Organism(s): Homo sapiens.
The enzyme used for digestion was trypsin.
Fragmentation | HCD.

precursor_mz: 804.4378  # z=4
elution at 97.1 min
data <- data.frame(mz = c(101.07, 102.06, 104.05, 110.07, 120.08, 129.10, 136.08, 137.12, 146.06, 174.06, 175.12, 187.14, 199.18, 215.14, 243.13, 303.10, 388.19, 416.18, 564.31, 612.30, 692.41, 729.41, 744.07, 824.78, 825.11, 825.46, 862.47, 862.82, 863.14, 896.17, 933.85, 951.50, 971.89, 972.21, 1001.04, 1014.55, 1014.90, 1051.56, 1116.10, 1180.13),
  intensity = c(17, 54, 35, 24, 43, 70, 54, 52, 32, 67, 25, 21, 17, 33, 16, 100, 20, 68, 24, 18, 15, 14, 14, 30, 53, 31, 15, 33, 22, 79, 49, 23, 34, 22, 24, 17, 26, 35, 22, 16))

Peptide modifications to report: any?
Yes, specifically acetylation on the N-terminus.

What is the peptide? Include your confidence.
(+42.01)-MELITILEKTVSPDRLELEAAQKFLER
Reliability: near certain, 99%

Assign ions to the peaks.
y1 = 175.12, y4 = 564.31, y5 = 692.41, y16++ = 951.50, y17++ = 1001.04, y18++ = 1051.56, y19+++ = 744.07, y20++ = 1180.13, y21+++ = 824.78, y22+++ = 862.47, y23+++ = 896.17, y24+++ = 933.85, b1 = 174.06, b2 = 303.10, b3 = 416.18, b5-H2O = 612.30, a1 = 146.06, a3 = 388.19, internal IT-CO = 187.14, internal IT = 215.14, internal EL = 243.13, Q immonium = 101.07, E immonium = 102.06, M immonium = 104.05, F immonium = 120.08, y21+++ iso1 = 825.11

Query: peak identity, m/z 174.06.
At m/z 174.06: b1, corresponding to the first residue (M), charge 1+.

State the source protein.
Importin subunit beta-1 (KPNB1, Q14974), residues 1 to 27.